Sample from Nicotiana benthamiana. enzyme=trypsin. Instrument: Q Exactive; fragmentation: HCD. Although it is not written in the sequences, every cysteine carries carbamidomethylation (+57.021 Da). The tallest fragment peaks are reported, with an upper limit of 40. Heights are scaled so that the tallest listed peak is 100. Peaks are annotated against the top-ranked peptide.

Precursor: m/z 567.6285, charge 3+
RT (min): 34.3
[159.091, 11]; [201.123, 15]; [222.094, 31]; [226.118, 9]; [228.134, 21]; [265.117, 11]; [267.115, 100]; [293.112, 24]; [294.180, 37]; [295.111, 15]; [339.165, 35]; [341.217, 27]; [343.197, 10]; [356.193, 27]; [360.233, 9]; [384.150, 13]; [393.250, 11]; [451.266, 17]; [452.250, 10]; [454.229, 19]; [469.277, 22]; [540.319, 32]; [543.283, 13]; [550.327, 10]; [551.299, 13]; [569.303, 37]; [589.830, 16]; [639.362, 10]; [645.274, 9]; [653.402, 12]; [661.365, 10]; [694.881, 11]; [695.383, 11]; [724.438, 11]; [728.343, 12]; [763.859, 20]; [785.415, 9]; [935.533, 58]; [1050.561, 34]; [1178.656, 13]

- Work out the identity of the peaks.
  294.180 (y(2)+), 393.250 (y(3)+), 540.319 (y(4)+), 653.402 (y(5)+), 724.438 (y(6)+), 935.533 (y(8)+), 1050.561 (y(9)+), 1178.656 (y(10)+), 589.830 (y(10)++), 639.362 (y(11)++), 785.415 (y(13)++), 295.111 (b(2)+), 694.881 (y(12)-H2O++), 267.115 (a(2)+), 265.117 (YE-CO internal), 293.112 (YE internal), 343.197 (VKD internal), 695.383 (y(12)-H2O++ M+1)

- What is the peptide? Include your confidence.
    MYEVKDPNAIFVFK: 99%

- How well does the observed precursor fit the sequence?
  m/z (calc) = 567.6287; error = -0.4 ppm.